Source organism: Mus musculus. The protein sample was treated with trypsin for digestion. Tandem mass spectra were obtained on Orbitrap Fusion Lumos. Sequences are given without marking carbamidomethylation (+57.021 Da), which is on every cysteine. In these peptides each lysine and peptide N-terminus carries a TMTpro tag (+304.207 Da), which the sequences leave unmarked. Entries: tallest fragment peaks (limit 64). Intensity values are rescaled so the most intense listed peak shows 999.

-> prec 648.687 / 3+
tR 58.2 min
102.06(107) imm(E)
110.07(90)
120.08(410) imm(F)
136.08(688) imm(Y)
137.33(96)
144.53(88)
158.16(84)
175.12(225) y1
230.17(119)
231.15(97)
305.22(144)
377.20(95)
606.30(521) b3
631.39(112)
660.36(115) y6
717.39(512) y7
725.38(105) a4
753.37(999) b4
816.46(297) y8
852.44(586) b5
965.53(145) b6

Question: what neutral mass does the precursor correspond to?
Evaluating 3 × (m/z − 1.00728) gives 1943.039 Da.

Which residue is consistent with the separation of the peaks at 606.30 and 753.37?
The peaks are 147.07 apart, matching phenylalanine (F) with residue mass 147.07.

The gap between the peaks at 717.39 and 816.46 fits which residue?
Difference 99.07, in line with valine (V) (residue mass 99.07).

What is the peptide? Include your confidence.
DADFVLYVGALATER
Confidence in the match: 99%
Other possibilities: none in contention

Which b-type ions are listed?
b3, b4, b5 and b6.

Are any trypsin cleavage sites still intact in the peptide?
Missed sites: 0.

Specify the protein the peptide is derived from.
Leishmanolysin-like peptidase (Lmln, Q8BMN4), residues 197 to 211.

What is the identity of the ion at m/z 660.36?
At m/z 660.36: y6, corresponding to the last 6 residues (ALATER), charge 1+.